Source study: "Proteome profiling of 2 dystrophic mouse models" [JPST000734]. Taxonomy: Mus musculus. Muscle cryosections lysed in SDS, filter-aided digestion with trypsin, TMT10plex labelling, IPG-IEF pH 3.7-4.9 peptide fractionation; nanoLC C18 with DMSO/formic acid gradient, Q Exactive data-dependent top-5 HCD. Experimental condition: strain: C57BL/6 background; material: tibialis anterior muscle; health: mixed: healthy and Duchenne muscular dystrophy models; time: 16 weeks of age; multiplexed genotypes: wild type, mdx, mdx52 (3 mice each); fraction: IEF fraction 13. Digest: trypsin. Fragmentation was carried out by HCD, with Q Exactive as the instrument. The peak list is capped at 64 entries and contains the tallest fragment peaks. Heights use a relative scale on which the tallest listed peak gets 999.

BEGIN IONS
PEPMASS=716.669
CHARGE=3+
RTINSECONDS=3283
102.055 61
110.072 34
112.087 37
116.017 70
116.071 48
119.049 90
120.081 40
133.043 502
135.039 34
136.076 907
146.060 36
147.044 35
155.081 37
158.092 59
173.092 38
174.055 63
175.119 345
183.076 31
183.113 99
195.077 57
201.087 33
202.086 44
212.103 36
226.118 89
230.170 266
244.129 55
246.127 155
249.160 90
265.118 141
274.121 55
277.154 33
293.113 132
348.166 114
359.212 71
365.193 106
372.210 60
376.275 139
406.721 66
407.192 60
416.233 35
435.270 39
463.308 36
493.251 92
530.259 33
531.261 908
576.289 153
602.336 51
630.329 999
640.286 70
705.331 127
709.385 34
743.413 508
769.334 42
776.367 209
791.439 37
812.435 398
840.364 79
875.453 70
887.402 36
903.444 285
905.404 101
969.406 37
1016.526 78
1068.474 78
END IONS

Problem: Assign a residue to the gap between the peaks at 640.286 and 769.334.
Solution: Delta = 129.048; match: glutamate (E) (residue mass 129.043).

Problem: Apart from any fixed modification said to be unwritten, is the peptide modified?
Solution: Yes; a TMT 6/10/11-plex tag on the N-terminus, carbamidomethylation on C6, oxidation on M12 and oxidation to kynurenine on W14.

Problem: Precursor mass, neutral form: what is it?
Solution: First m/z − 1.00728, then × 3: 2146.985 Da.

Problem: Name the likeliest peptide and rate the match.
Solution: (tmt)-EGDVLC(cam)IYEAEM(ox)QW(kyn)R
Estimated confidence: highly likely

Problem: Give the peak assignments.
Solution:
630.329 → b4
531.261 → b3
136.076 → imm(Y)
743.413 → b5
133.043 → imm(C(cam))
175.119 → y1
903.444 → b6
230.170 → cleaved tag
776.367 → y6-CH4SO
246.127 → int LC(cam)-CO
576.289 → y4-CH4SO
265.118 → int YE-CO
293.113 → int YE
705.331 → y5-CH4SO
348.166 → y2-NH3
365.193 → y2
905.404 → y7-CH4SO
493.251 → y3
249.160 → int IY-CO
840.364 → y6
1016.526 → b7
1068.474 → y8-CH4SO
359.212 → b1
875.453 → a6
640.286 → y4
102.055 → imm(E)
158.092 → y1-NH3
274.121 → int LC(cam)
602.336 → a4
769.334 → y5
173.092 → int EA-CO
969.406 → y7
112.087 → imm(R-NH3)
416.233 → b2
277.154 → int IY
201.087 → int EA
183.076 → int EA-H2O

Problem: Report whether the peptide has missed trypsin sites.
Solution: None were missed.

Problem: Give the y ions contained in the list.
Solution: y1, y2, y3, y4, y5, y6 and y7.

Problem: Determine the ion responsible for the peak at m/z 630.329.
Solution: The identity of the m/z 630.329 peak is b4: the first 4 residues (EGDV), charge 1+.

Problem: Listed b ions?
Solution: b1, b2, b3, b4, b5, b6 and b7.